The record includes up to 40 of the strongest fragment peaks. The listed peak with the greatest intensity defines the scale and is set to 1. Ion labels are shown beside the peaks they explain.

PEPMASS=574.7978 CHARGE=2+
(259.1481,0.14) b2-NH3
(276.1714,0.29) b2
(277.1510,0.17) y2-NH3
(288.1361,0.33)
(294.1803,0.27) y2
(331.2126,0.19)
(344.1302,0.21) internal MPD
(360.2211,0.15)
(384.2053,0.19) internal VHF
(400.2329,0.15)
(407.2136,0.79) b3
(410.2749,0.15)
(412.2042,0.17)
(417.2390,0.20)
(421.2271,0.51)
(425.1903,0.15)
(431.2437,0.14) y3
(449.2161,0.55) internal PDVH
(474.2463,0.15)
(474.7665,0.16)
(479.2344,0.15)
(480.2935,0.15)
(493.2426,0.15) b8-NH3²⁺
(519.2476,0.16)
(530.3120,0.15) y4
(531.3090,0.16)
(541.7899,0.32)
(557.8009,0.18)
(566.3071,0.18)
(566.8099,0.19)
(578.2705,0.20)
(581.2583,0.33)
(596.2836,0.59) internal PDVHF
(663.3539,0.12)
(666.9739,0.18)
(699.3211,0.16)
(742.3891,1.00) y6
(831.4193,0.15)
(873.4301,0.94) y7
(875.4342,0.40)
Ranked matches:
1. FKMPDVHFK, probability 99%
Chemical formula: C55H81N13O12S
Calculated monoisotopic mass: 1147.5848 Da
Mass error: -3.3 ppm
Bonds covered: 5 of 8
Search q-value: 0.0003
Precursor neutral mass: 1147.581 Da
Order not fixed by the main ion series: F1-K2, P4-D5, F8-K9

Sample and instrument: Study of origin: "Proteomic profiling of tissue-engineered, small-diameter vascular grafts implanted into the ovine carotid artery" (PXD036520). The sample was obtained from Ovis aries. Proteolytic enzyme: trypsin. The instrument in this experiment was timsTOF Pro.